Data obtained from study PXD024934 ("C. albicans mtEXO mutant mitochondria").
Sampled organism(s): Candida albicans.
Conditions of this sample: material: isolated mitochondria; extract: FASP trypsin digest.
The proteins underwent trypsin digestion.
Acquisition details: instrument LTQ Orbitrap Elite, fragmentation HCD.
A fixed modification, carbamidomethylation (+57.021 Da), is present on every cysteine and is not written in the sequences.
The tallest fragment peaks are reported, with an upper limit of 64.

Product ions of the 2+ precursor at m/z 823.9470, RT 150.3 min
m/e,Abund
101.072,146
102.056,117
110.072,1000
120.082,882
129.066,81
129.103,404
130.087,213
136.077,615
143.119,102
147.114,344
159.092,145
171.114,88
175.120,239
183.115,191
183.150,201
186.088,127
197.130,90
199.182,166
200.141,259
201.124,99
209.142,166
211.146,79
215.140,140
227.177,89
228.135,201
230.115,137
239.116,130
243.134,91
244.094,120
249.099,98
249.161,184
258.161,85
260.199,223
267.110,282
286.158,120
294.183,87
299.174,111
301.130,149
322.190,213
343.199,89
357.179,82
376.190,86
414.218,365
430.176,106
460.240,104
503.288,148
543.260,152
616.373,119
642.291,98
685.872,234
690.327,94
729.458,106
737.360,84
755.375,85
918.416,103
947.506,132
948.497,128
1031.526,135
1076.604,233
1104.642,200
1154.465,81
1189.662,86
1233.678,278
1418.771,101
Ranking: {"IYHEFLDILNELK": 0.99}
Elemental formula: C78H119N17O22
Theoretical neutral mass: 1645.8716 Da
Error: +4.8 ppm
Source protein: Uncharacterized protein (CUB1, Q5APB5)
Residues: 83-95
Order taken from the database: I1-Y2, L6-D7, N10-E11
Explained peaks: imm. E at 102.06, imm. H at 110.07, imm. F at 120.08, y1-18 at 129.10, y1-17 at 130.09, imm. Y at 136.08, y1 at 147.11, int(IL-28) at 199.18, int(LN-28) at 200.14, int(EL-28) at 215.14, int(IL) at 227.18, int(LN) at 228.14, int(HE-28) at 239.12, int(EL) at 243.13, int(NE) at 244.09, int(HE-18) at 249.10, a2 at 249.16, y2 at 260.20, int(HE) at 267.11, int(YH) at 301.13, int(LNE) at 357.18, int(FLD) at 376.19, b3 at 414.22, int(YHE) at 430.18, y4 at 503.29, b4 at 543.26, y5 at 616.37, y11^2 at 685.87, b5 at 690.33, y6 at 729.46, b8 at 1031.53, y9 at 1104.64, y10 at 1233.68